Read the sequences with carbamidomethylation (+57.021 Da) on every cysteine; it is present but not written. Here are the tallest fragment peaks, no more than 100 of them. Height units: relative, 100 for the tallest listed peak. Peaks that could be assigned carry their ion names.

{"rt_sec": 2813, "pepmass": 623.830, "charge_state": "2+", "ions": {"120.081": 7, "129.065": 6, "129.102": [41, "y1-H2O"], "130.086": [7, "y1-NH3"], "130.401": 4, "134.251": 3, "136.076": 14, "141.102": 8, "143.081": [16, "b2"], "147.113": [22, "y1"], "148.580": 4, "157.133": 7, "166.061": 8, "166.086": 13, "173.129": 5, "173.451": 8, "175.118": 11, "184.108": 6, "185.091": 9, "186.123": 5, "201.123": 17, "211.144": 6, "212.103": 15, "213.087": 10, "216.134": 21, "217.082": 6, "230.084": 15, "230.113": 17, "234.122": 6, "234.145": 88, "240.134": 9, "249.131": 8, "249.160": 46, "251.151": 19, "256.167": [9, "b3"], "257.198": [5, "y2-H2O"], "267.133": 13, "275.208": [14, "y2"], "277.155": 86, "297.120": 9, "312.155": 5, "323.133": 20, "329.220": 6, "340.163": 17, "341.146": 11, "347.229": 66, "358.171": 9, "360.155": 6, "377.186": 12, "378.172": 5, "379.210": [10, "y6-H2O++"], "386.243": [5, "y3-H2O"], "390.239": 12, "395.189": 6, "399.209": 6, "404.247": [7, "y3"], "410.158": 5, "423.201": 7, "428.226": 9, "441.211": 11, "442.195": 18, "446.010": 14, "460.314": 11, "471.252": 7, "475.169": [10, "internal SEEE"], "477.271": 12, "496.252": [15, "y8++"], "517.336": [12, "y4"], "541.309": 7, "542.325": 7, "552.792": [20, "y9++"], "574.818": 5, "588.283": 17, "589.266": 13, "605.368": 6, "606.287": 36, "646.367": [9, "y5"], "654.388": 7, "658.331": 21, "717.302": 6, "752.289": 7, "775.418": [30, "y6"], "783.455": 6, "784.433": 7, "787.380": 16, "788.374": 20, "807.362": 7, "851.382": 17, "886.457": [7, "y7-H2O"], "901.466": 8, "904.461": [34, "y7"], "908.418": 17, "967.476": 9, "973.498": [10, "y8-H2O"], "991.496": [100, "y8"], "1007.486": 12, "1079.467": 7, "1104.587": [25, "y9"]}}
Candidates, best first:
- AALSEEELEKK [high]
Mods: none | Formula: C53H91N13O21 | Calculated monoisotopic mass: 1245.6452 Da | Intensity explained: 28% | Cleavages seen: 9 of 10 | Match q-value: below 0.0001 | Source protein: Eukaryotic translation initiation factor 4 gamma 1 (EIF4G1, Q04637) | Order taken from the database: none

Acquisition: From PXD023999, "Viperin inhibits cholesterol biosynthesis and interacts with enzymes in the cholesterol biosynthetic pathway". Derived from Homo sapiens. Conditions of this sample: strain: HEK293T; material: cells; genotype: 3x-FLAG-viperin overexpression; treatment: anti-FLAG pull-down; extract: anti-FLAG immunoprecipitation. The digest was prepared with trypsin. Instrument: Orbitrap Fusion, HCD.